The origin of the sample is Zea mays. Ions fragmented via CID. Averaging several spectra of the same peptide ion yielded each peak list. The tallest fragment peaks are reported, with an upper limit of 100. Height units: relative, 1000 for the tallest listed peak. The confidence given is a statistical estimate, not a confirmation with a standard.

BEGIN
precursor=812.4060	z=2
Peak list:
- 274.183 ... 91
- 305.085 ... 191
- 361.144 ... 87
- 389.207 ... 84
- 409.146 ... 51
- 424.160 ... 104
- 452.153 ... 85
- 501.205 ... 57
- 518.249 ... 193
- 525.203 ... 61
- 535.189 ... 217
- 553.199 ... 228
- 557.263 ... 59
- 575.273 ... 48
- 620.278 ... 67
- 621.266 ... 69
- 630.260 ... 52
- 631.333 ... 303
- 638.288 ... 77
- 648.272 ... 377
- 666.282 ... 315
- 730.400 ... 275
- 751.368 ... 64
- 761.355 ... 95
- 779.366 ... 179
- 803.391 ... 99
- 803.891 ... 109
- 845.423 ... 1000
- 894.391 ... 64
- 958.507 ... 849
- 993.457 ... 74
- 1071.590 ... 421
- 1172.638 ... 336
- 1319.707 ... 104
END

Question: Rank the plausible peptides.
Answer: SGC(cam)FTLIDVIEDVR
Match confidence: 99%

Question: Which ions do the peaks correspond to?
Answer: [(274.183, "y2"), (305.085, "b3"), (389.207, "y3"), (409.146, "internal C(cam)FT"), (424.160, "a4"), (452.153, "b4"), (518.249, "y4"), (525.203, "a5"), (535.189, "b5-H2O"), (553.199, "b5"), (631.333, "y5"), (638.288, "a6"), (648.272, "b6-H2O"), (666.282, "b6"), (730.400, "y6"), (751.368, "a7"), (761.355, "b7-H2O"), (779.366, "b7"), (803.391, "precursor-H2O++"), (803.891, "precursor-H2O++ iso1"), (845.423, "y7"), (894.391, "b8"), (958.507, "y8"), (993.457, "b9"), (1071.590, "y9"), (1172.638, "y10"), (1319.707, "y11")]

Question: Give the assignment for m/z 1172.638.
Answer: Ion y10 is the peak at m/z 1172.638: the last 10 residues (TLIDVIEDVR), charge 1+.

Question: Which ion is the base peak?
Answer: Ion y7 is the peak at m/z 845.423: the last 7 residues (DVIEDVR), charge 1+.